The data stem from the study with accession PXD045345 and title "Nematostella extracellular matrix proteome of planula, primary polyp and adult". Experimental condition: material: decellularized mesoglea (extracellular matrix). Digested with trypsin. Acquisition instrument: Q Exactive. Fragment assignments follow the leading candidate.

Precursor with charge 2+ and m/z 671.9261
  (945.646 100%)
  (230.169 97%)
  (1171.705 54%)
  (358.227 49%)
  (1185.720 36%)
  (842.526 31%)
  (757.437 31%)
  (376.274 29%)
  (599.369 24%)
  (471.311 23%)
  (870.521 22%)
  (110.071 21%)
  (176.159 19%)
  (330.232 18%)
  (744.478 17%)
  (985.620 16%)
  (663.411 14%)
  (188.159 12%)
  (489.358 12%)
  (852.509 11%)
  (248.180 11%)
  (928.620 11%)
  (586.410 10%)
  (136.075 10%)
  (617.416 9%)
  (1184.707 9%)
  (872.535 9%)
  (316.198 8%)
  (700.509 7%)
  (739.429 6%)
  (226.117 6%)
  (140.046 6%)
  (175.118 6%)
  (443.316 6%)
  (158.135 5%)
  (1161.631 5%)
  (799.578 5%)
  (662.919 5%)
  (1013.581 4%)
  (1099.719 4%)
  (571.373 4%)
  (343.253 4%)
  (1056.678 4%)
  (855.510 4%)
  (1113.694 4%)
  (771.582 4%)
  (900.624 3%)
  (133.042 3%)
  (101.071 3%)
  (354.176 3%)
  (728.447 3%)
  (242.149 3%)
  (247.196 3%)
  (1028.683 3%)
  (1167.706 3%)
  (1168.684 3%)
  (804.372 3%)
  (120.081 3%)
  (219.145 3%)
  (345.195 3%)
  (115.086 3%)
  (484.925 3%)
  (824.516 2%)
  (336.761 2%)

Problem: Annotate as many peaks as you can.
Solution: 101.071 = imm Q, 230.169 = cleaved tag, 330.232 = a1, 358.227 = b1, 376.274 = y1, 443.316 = a2, 471.311 = b2, 571.373 = a3, 586.410 = y3, 599.369 = b3, 662.919 = p-H2O++, 663.411 = p-NH3++, 739.429 = b5-H2O, 744.478 = y5, 757.437 = b5, 842.526 = a6, 852.509 = b6-H2O, 855.510 = y6-NH3, 870.521 = b6, 872.535 = y6, 985.620 = y7

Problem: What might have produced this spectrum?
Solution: [TMT6plex]-QLQASLPK[TMT6plex] (confidence 0.98)

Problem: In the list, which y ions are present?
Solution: y1, y3, y5, y6 and y7.